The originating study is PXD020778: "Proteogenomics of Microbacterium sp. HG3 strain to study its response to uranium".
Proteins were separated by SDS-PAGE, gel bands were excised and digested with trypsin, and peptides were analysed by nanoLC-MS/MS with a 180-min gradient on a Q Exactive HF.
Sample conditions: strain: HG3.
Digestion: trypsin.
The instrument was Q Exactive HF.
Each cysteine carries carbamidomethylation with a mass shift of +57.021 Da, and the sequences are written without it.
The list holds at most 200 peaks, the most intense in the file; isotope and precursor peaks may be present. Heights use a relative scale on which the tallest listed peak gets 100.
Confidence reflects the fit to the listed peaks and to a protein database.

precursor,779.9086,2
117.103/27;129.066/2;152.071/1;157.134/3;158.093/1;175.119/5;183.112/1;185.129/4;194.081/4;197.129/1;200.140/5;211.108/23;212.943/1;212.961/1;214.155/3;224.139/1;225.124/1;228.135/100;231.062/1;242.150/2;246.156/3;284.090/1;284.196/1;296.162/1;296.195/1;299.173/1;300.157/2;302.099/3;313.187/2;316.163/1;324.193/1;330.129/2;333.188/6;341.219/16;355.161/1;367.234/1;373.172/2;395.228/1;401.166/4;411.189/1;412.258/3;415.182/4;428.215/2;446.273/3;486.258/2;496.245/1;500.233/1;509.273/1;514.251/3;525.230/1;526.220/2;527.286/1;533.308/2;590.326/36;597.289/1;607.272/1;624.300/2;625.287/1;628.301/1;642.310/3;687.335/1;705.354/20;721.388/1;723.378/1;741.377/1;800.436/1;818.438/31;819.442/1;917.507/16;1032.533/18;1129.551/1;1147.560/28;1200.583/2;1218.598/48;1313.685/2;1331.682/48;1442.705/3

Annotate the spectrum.
157.13 [internal IA-CO], 158.09 [y1-NH3], 175.12 [y1], 185.13 [internal IA], 200.14 [a2], 211.11 [b2-NH3], 214.16 [internal QI-CO], 228.14 [b2], 231.06 [internal DD], 242.15 [internal QI], 246.16 [y2], 300.16 [internal IAD], 302.10 [internal ADD], 313.19 [internal QIA], 316.16 [y3-NH3], 324.19 [b3-NH3], 330.13 [internal DDV], 333.19 [y3], 341.22 [b3], 373.17 [internal IDGS], 395.23 [b4-NH3], 401.17 [internal ADDV], 412.26 [b4], 415.18 [internal IADD], 428.22 [internal QIAD], 446.27 [y4], 509.27 [b5-H2O], 527.29 [b5], 533.31 [y5], 590.33 [y6], 624.30 [b6-H2O], 625.29 [b6-NH3], 642.31 [b6], 705.35 [y7], 741.38 [b7], 818.44 [y8], 819.44 [y8 M+1], 917.51 [y9], 1032.53 [y10], 1129.55 [y11-H2O], 1147.56 [y11], 1200.58 [y12-H2O], 1218.60 [y12], 1331.68 [y13], 1442.71 [y14-NH3]

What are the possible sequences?
1. VQIADDVIDGSISAR - confident

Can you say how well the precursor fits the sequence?
We calculate m/z 779.9072, so the error is +1.8 ppm.

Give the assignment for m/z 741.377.
That peak, m/z 741.377, is b7: the first 7 residues (VQIADDV), charge 1+.

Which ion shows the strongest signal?
What appears at m/z 228.135 is b2, namely the first 2 residues (VQ), charge 1+.

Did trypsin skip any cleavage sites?
There are none.